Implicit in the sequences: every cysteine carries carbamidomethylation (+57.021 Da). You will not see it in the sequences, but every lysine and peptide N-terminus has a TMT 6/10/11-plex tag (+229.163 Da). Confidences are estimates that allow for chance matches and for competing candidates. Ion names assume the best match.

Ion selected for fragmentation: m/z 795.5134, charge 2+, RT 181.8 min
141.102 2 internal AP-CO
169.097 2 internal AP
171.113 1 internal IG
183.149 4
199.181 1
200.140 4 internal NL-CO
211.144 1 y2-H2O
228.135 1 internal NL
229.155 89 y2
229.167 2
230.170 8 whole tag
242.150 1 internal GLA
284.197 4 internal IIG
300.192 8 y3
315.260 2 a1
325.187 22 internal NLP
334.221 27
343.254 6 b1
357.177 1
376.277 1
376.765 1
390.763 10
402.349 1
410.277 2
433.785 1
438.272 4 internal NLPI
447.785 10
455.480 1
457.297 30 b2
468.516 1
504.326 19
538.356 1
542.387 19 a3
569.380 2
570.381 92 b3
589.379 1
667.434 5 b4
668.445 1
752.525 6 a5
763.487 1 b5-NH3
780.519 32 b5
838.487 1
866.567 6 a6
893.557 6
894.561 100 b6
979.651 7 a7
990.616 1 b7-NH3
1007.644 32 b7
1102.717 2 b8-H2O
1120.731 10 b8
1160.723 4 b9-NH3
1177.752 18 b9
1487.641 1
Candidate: LNLPINIIGLAPL
ID confidence: 99%
Alternative assignments: none found
Mods: only the fixed ones
Elemental formula: C73[13C]4H133N16[15N]O18
Intensity explained: 84%
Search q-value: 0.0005
Source protein: Cytosol aminopeptidase (LAP3, P28838)
Protein positions: 322-334
Measured neutral mass: 1589.012 Da
Cleavage: one end was not made by the enzyme
Residues the ladder does not order: P12-L13

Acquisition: The biological material was derived from Homo sapiens. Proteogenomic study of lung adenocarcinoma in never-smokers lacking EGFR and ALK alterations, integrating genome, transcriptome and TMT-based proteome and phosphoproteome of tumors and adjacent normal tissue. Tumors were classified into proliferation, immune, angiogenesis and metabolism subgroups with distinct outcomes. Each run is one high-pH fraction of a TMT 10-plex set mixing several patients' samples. The sample: material: lung tissue; clinical group: never-smoker lung adenocarcinoma without EGFR or ALK alteration; extract: tryptic peptides, high-pH reversed-phase fraction, global proteome; fraction: 9. Peptides were produced with trypsin as the protease. Peptides were fragmented with HCD and the spectra were recorded on Q Exactive.